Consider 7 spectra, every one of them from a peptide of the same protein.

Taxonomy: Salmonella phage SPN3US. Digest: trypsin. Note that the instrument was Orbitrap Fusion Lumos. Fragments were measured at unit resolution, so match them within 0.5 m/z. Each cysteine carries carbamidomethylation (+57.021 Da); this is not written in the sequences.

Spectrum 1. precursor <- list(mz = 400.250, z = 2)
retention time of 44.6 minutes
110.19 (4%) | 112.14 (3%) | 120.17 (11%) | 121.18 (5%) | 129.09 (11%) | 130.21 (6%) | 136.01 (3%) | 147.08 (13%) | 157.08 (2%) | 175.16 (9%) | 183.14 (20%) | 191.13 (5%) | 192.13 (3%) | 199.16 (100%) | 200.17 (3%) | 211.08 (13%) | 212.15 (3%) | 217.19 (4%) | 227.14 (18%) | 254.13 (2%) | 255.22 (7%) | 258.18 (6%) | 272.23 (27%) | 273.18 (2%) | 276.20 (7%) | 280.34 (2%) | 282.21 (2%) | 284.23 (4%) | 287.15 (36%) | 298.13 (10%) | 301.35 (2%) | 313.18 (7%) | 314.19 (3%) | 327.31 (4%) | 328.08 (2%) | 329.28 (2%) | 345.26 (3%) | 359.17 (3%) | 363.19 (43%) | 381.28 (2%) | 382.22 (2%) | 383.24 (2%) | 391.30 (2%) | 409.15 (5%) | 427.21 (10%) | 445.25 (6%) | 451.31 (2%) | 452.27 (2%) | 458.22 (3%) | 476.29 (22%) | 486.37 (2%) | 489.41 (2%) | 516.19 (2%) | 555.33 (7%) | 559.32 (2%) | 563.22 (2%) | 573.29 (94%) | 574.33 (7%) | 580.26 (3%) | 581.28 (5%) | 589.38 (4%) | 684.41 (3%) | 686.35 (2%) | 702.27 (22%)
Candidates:
#1 LIPLSEK (99%)
Fragment matches: 129.09 y1-18 | 147.08 y1 | 199.16 a2 | 227.14 b2 | 258.18 y2-18 | 276.20 y2 | 287.15 y5(2+) | 345.26 y3-18 | 363.19 y3 | 458.22 y4-18 | 476.29 y4 | 555.33 y5-18 | 573.29 y5 | 574.33 y5 isotope | 686.35 y6

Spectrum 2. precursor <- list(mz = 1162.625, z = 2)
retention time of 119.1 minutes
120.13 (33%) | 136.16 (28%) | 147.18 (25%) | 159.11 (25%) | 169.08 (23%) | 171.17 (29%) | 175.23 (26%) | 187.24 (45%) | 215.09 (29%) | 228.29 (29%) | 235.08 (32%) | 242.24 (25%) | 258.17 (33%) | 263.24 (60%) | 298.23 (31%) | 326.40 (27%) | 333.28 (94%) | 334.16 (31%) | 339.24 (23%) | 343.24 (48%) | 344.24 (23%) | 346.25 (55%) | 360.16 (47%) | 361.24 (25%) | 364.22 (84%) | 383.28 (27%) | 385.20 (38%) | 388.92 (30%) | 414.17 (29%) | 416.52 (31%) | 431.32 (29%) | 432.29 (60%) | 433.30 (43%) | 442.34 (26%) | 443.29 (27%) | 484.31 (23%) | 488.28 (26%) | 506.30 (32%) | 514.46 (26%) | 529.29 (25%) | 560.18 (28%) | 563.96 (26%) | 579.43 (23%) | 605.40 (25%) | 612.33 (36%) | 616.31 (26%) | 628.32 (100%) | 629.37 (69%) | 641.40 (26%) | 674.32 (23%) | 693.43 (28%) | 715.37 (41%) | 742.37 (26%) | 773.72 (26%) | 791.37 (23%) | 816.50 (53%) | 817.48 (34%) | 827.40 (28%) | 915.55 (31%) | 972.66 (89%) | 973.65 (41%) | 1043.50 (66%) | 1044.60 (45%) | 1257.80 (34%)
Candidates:
#1 VYTLQWFETLAGVTSPVVWK (99%)
Fragment matches: 120.13 immonium F | 136.16 immonium Y | 147.18 y1 | 159.11 immonium W | 235.08 a2 | 263.24 b2 | 333.28 y2 | 346.25 b3-18 | 364.22 b3 | 414.17 y3-18 | 432.29 y3 | 605.40 b5 | 628.32 y5 | 715.37 y6 | 791.37 b6 | 816.50 y7 | 817.48 y7 isotope | 915.55 y8 | 972.66 y9 | 973.65 y9 isotope | 1043.50 y10 | 1044.60 y10 isotope | 1257.80 y12

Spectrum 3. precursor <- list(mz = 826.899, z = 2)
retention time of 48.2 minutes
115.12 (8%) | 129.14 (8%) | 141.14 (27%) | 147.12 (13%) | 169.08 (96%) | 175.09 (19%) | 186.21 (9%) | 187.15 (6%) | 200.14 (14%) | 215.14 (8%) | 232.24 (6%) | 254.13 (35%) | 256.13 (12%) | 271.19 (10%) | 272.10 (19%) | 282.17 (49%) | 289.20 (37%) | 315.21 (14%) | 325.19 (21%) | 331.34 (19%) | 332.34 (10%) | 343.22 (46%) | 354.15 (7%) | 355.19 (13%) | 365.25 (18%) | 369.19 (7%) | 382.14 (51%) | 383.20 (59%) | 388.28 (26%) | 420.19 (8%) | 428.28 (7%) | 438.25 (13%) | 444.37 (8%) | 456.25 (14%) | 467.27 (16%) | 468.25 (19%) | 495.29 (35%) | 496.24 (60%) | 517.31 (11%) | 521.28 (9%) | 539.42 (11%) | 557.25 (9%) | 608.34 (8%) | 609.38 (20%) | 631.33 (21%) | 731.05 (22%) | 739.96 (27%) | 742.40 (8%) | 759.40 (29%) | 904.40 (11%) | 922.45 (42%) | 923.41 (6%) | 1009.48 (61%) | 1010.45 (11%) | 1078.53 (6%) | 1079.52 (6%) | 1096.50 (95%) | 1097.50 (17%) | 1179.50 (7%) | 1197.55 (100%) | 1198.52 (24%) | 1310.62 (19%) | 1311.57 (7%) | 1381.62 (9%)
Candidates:
#1 SSPALTSSYQNEVGGR (99%)
Fragment matches: 147.12 a2 | 175.09 b2 or y1 | 215.14 y2-17 | 232.24 y2 | 254.13 b3-18 | 271.19 y3-18 | 272.10 b3 | 289.20 y3 | 315.21 a4 | 325.19 b4-18 | 343.22 b4 | 388.28 y4 | 428.28 a5 | 438.25 b5-18 | 456.25 b5 | 496.24 y9-18(2+) | 517.31 y5 | 539.42 b6-18 | 557.25 b6 | 631.33 y6 | 731.05 y14-18(2+) | 739.96 y14(2+) | 742.40 y7-17 | 759.40 y7 | 904.40 y8-18 | 922.45 y8 | 923.41 y8 isotope | 1009.48 y9 | 1010.45 y9 isotope | 1078.53 y10-18 | 1096.50 y10 | 1097.50 y10 isotope | 1179.50 y11-18 | 1197.55 y11 | 1198.52 y11 isotope | 1310.62 y12 | 1311.57 y12 isotope | 1381.62 y13

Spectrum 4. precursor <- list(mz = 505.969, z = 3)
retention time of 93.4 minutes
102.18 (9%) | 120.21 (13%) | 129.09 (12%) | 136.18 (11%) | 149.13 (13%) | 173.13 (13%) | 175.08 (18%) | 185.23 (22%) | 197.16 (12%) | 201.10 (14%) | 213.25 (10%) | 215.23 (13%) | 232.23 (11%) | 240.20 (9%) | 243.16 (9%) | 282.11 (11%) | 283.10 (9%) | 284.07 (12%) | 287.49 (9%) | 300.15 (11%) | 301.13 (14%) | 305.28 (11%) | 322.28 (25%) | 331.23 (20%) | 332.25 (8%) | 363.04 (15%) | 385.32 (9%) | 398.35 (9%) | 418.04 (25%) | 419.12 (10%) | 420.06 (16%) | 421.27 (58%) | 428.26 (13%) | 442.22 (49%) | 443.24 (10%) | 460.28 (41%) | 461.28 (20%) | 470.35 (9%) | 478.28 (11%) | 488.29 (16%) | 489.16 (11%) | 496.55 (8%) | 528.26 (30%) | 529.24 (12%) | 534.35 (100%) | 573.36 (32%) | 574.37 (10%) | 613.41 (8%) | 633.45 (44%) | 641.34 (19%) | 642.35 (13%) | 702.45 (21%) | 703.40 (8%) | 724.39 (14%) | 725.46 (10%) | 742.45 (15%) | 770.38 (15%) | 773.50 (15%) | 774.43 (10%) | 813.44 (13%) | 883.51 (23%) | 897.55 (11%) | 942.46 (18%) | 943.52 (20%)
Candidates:
#1 IKEQVDGLVIVFR (98%)
Fragment matches: 120.21 immonium F | 175.08 y1 | 322.28 y2 | 421.27 y3 | 442.22 b8(2+) | 534.35 y4 | 573.36 y10(2+) | 633.45 y5 | 770.38 b7 | 883.51 b8

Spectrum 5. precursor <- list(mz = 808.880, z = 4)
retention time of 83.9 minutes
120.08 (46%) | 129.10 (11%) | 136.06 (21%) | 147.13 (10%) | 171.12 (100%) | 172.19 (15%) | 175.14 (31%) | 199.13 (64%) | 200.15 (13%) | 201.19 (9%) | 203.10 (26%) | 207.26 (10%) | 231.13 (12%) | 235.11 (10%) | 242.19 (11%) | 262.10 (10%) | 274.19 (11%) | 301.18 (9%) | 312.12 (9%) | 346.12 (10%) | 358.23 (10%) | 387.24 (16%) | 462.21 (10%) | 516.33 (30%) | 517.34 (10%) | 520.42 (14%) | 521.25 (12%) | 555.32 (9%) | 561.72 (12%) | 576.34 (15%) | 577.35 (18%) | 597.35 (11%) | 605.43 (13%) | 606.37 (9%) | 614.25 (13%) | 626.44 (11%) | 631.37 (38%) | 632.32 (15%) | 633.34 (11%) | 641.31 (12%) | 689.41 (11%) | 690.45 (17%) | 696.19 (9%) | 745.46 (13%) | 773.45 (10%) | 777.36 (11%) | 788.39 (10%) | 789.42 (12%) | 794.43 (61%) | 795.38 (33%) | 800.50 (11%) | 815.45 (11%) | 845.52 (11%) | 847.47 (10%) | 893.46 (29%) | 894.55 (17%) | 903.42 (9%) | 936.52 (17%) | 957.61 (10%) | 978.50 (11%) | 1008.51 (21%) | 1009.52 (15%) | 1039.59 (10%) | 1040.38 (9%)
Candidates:
#1 VVFSSSNIHYLQGGSDGTM[Oxidation]NNDVYDELVR (99%)
Fragment matches: 120.08 immonium F | 136.06 immonium Y | 171.12 a2 | 175.14 y1 | 199.13 b2 | 274.19 y2 | 387.24 y3 | 516.33 y4 | 517.34 y4 isotope | 631.37 y5 | 632.32 y5 isotope | 745.46 b14(2+) | 777.36 y6-17 | 794.43 y6 | 795.38 y6 isotope | 893.46 y7 | 894.55 y7 isotope | 1008.51 y8 | 1009.52 y8 isotope

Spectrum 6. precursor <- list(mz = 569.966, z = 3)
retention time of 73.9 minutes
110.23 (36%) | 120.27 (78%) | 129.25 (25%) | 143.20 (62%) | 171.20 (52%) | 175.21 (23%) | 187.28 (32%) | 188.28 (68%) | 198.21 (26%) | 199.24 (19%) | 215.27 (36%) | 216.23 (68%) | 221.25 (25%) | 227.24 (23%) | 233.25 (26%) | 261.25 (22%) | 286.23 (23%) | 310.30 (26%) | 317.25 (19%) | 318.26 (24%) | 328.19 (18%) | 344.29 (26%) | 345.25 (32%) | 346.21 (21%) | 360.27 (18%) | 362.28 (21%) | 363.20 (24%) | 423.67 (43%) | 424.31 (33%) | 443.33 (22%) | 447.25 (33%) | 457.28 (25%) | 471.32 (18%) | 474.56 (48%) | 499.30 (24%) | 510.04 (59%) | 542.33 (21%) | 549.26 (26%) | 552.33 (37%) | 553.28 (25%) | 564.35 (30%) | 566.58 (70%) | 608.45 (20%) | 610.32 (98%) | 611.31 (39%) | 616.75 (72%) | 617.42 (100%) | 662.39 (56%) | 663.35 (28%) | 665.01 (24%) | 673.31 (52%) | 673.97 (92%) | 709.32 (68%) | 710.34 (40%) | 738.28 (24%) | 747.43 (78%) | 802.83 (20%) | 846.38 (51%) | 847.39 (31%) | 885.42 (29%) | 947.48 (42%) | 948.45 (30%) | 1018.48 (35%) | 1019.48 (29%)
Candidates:
#1 NTFLTLATHVYSQGR (99%)
Fragment matches: 110.23 immonium H | 120.27 immonium F | 175.21 y1 | 216.23 b2 | 360.27 y3 | 363.20 b3 | 423.67 y7(2+) | 447.25 y4 | 474.56 y8(2+) | 510.04 y9(2+) | 549.26 a5 | 564.35 precursor-18(3+) | 566.58 y10(2+) | 610.32 y5 | 611.31 y5 isotope | 616.75 y11(2+) | 673.31 y12(2+) | 709.32 y6 | 710.34 y6 isotope | 846.38 y7 | 847.39 y7 isotope | 947.48 y8 | 948.45 y8 isotope | 1018.48 y9 | 1019.48 y9 isotope

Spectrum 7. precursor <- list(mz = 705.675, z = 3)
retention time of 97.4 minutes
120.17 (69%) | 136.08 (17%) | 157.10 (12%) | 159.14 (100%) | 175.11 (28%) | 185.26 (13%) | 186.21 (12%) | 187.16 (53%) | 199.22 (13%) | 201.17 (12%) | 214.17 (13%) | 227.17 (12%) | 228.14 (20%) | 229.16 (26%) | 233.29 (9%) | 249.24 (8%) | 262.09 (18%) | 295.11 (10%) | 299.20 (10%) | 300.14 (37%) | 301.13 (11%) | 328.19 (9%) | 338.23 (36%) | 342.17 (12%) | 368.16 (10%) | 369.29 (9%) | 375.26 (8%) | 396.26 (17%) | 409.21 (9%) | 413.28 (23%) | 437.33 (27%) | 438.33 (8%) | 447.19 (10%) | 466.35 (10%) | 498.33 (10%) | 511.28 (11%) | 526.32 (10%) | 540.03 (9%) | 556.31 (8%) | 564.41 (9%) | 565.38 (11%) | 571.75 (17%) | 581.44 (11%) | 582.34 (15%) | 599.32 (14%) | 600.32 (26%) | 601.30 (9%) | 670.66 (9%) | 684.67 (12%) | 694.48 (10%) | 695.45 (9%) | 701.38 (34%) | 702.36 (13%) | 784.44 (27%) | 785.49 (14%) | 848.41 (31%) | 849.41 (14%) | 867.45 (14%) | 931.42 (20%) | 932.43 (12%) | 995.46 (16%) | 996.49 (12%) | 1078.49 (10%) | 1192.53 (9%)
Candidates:
#1 SVLNNALFNFM[Oxidation]M[Oxidation]TYVYR (99%)
Fragment matches: 120.17 immonium F | 136.08 immonium Y | 157.10 y1-18 | 159.14 a2 | 175.11 y1 | 187.16 b2 | 300.14 b3 | 338.23 y2 | 396.26 b4-18 | 437.33 y3 | 438.33 y3 isotope | 498.33 y7(2+) | 511.28 b5-17 | 571.75 y8(2+) | 582.34 b6-17 or y4-18 | 599.32 b6 | 600.32 y4 | 601.30 y4 isotope | 701.38 y5 | 848.41 y6 | 849.41 y6 isotope | 995.46 y7 | 996.49 y7 isotope

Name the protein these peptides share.
Putative tail sheath protein (SPN3US_0256, G5DEZ9).

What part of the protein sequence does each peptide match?
IKEQVDGLVIVFR (139-151), LIPLSEK (204-210), SSPALTSSYQNEVGGR (211-226), VYTLQWFETLAGVTSPVVWK (227-246), VVFSSSNIHYLQGGSDGTMNNDVYDELVR (356-384), NTFLTLATHVYSQGR (431-445), SVLNNALFNFMMTYVYR (580-596).

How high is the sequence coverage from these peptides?
They cover 117 of 681 residues (17%).